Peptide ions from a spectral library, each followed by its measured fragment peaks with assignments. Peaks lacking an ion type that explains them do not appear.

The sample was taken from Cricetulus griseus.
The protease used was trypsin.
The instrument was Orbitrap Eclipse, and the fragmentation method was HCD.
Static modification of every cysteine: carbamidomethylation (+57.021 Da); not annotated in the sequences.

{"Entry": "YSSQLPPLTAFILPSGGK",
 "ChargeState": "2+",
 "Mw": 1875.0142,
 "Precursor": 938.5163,
 "peak_mz": [1410.828,1297.752,1200.699,1103.638,990.556,889.516,818.474,671.408,649.380,627.349,579.278,561.269,558.325,551.284,466.193,448.182,445.241,416.213,308.197,303.130,285.119,251.102,242.150,216.097,211.144,202.082,198.087,183.149],
 "intensity": [0.04,1.00,0.09,0.02,0.03,0.03,0.02,0.03,0.42,0.02,0.13,0.04,0.06,0.08,0.09,0.07,0.17,0.07,0.02,0.05,0.02,0.04,0.03,0.06,0.03,0.03,0.03,0.03],
 "label": ["y14","y13","y12","y11","y10","y9","y8","y7","y13^2","internal PPLTAF","b5","b5-18","y6","a5","b4","b4-18","y5","internal SSQL","internal LPP","internal SSQ","internal SSQ-18","b2","internal QL","internal SQ","internal LP","internal SGG","internal SQ-18","internal LP-28"]}
Confidence: 0.99

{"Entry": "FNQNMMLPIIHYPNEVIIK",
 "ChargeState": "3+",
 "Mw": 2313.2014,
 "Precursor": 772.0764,
 "peak_mz": [1435.831,1225.693,1112.610,1027.554,1027.052,1019.041,1018.542,975.552,963.526,963.024,906.504,906.003,840.482,812.488,775.464,774.961,718.420,624.351,613.352,556.810,487.194,455.269,390.178,377.132,373.151,324.229,262.119,260.197,245.092],
 "intensity": [0.39,0.13,0.40,0.16,0.09,0.25,0.18,0.42,0.33,0.25,0.34,0.22,0.39,0.55,0.40,0.33,1.00,0.12,0.10,0.16,0.15,0.12,0.13,0.12,0.10,0.58,0.37,0.20,0.17],
 "label": ["y12","y10","y9","y17^2 13C","y17^2","y17-17^2 13C","y17-17^2","y8","y16^2 13C","y16^2","y15^2 13C","y15^2","y14^2","y7","y13^2 13C","y13^2","y12^2","internal PIIHY","y10^2","y9^2","b4-17","internal MLPI","b3","internal NMM","b3-17","internal LPI","b2","y2","b2-17"]}
Confidence: 0.99